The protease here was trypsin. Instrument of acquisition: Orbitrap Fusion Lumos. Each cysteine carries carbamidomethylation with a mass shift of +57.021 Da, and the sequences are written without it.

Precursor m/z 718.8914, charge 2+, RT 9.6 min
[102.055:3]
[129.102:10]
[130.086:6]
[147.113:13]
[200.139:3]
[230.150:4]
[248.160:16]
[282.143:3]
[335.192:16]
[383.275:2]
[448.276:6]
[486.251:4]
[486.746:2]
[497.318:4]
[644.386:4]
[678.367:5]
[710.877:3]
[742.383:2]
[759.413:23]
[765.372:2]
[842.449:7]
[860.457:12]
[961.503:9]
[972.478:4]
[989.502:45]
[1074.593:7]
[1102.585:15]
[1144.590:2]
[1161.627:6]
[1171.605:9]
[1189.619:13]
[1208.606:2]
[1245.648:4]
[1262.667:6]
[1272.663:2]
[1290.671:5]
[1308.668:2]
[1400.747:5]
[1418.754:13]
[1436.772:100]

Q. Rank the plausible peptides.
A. {"RLLNFDTELSTK": 0.99}

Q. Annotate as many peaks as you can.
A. parent 1436.772; b(8) 989.502; b(6) 759.413; y(3) 335.192; y(2) 248.160; b(9) 1102.585; b(10) 1189.619; y(1) 147.113; b(7) 860.457; y(1)-H2O 129.102; b(10)-H2O 1171.605; a(8) 961.503; b(7)-H2O 842.449; a(9) 1074.593; y(4) 448.276; y(1)-NH3 130.086; a(10) 1161.627; y(11)-H2O 1262.667; b(11) 1290.671; y(6) 678.367; y(2)-H2O 230.150; b(8)-NH3 972.478; b(5) 644.386; b(4) 497.318; b(8)-H2O++ 486.251; immonium E 102.055; b(6)-NH3 742.383; b(3) 383.275; b(11)-H2O 1272.663; b(8)-NH3++ 486.746

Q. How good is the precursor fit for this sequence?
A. The calculated m/z equals 718.8908; accordingly, the error equals +0.8 ppm.